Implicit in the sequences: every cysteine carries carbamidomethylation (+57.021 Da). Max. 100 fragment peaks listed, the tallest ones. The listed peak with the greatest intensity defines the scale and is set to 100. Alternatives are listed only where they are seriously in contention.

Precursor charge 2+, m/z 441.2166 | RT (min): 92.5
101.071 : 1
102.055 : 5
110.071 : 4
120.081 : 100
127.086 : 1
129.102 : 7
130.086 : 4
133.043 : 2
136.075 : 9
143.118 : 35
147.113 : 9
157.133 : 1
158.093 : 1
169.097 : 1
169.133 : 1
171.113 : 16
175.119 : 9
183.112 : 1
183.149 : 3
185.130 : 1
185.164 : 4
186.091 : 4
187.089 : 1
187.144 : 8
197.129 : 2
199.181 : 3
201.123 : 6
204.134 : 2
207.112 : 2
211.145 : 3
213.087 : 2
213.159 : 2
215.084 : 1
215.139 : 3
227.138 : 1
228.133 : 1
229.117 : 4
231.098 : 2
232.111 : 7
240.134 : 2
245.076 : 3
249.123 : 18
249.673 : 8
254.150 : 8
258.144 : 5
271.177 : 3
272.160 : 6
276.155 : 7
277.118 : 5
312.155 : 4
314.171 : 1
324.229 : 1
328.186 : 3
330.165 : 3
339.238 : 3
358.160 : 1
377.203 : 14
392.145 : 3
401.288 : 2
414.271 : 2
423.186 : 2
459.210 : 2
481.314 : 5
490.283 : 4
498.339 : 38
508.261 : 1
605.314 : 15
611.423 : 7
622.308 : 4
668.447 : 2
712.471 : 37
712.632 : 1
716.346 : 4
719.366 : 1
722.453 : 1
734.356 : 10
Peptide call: FEDITEK
Chance of being right: 0.99
PTMs: none
Calculated mass: 880.4178 Da
Precursor error: +0.9 ppm
Bond coverage: 6 of 6
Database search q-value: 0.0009
Taxon: Cupriavidus metallidurans
Peptide ends: one end was not made by the enzyme
Order taken from the database: none
Matched peaks: E immonium 102.06, F immonium 120.08, y1-H2O 129.10, y1-NH3 130.09, y1 147.11, a2 249.12, y2-H2O 258.14, y2 276.16, b2 277.12, internal DIT-H2O 312.16, internal DIT 330.17, internal EDI 358.16, y3 377.20, b3 392.15, internal EDIT 459.21, y4 490.28, y5 605.31, y6-H2O 716.35, y6 734.36

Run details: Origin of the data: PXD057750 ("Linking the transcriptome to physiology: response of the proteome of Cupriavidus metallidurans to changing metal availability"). The sample material stems from Cupriavidus metallidurans CH34. Conditions of this sample: medium: Tris-buffered mineral salt medium with sodium gluconate. The sample was digested using trypsin. Mass spectrometer: Orbitrap Exploris 480. Fragmentation method: HCD.